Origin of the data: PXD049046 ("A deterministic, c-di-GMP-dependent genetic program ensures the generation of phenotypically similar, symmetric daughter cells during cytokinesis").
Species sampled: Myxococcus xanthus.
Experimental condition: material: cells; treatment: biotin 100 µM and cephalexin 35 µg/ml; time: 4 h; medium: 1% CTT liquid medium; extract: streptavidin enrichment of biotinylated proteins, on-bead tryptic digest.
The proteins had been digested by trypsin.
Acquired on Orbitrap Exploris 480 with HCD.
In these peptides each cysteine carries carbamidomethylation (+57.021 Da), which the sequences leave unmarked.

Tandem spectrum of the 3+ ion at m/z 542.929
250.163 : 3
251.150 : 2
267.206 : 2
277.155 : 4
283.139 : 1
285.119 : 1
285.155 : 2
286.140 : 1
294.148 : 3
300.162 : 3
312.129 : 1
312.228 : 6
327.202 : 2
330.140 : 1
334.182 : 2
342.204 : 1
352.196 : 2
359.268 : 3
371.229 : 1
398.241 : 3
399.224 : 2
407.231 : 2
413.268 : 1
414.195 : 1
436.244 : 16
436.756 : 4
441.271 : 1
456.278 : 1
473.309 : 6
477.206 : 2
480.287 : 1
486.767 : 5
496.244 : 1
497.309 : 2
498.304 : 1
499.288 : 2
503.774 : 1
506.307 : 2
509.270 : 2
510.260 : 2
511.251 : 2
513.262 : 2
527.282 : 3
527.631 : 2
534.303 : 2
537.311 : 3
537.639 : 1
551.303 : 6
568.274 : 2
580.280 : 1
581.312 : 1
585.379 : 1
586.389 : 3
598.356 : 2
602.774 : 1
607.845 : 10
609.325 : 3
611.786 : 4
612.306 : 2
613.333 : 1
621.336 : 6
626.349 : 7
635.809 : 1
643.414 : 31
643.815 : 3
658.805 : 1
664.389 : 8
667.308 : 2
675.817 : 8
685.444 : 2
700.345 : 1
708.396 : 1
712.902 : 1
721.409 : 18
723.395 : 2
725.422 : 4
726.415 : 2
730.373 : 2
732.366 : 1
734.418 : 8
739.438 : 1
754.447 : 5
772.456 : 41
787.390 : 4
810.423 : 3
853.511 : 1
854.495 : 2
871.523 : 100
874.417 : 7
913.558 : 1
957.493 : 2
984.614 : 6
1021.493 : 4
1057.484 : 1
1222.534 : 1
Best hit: YIGASNFSGWHLM(ox)K
Reliability: strong
Chemical formula: C75H107N19O20S
Monoisotopic mass: 1625.7660 Da
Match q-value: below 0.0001
Neutral mass: 1625.765 Da
Stretches of unproven order: W10-H11, M13-K14
What each peak is: [(277.155, "b2+"), (294.148, "y2+"), (334.182, "b3+"), (407.231, "y3+"), (511.251, "y8++"), (568.274, "y9++"), (602.774, "y10-H2O++"), (611.786, "y10++"), (643.815, "y12-CH4SO++"), (658.805, "b12-NH3++"), (667.308, "b12++"), (675.817, "y12++"), (723.395, "y6-CH4SO+"), (730.373, "y5+"), (732.366, "y13++"), (787.390, "y6+"), (810.423, "y7-CH4SO+"), (874.417, "y7+"), (957.493, "y8-CH4SO+"), (1021.493, "y8+")]
Probable co-eluting peptide: VIVEGINLVK, charge 2, m/z 542.34; its peaks: b3+ 312.228, y3+ 359.268, b4+ 441.271, y4+ 473.309, y5+ 586.389, y6+ 643.414, b7+ 725.422, y7+ 772.456, y8+ 871.523, y9+ 984.614